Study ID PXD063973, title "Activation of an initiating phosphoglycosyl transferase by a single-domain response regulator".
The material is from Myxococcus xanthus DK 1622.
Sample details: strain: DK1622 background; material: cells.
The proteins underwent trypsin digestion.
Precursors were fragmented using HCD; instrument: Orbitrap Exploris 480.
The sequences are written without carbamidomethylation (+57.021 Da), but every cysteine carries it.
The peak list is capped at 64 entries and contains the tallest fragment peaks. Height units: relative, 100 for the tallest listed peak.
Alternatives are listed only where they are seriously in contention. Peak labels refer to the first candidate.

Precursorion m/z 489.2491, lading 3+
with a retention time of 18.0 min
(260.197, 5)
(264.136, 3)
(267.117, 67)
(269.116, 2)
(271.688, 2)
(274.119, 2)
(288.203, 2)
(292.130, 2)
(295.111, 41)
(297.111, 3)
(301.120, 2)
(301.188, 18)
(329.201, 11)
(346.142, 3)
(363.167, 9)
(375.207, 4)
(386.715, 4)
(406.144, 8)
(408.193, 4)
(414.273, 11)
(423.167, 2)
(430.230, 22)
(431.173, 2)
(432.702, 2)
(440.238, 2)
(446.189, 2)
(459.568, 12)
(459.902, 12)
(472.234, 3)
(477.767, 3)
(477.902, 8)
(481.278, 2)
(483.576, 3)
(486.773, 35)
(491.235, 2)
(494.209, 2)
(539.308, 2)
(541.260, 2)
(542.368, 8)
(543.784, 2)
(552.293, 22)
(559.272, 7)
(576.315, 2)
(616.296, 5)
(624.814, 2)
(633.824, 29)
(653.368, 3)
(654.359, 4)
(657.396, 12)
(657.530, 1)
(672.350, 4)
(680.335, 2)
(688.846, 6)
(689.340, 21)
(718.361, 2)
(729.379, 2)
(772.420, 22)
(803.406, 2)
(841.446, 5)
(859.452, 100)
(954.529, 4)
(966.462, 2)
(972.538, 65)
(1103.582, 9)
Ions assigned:
ion	m/z
y3 +GPK	301.19
y4 +I	414.27
y5 +K	542.37
y5(2+)	271.69
y6 +D	657.40
y6(2+)	329.20
y7 +D	772.42
y7(2+)	386.72
y8 +S	859.45
y8(2+)	430.23
y9 +I	972.54
y9(2+)	486.77
y10 +M	1103.58
y10(2+)	552.29
y11(2+) +Y	633.82
b3 +AQY	363.17
b4 +M	494.21
y8-H2O	841.45
y9-H2O	954.53
y9-H2O(2+)	477.77
y10-NH3(2+)	543.78
y11-H2O(2+)	624.81
y12-H2O(2+)	688.85
y12-NH3(2+)	689.34
b3-NH3	346.14
precursor-NH3(3+)	483.58
internal QY-CO	264.14
internal YM-CO	267.12
internal QY	292.13
internal YM	295.11
internal YMI	408.19
internal QYM	423.17
internal SDDK	446.19
Likeliest peptide: AQYMISDDKIGPK
Posterior probability: 99%
Other possibilities: none in contention
Molecular formula: C64H104N16O21S; Error: -1.9 ppm; Cleavages seen: 9 of 12; From protein: Adventurous gliding motility protein AgmX (agmX, Q1D2V2); Taxon: Myxococcus xanthus; Observed mass: 1464.725 Da; Order taken from the database: A1-Q2, G11-K13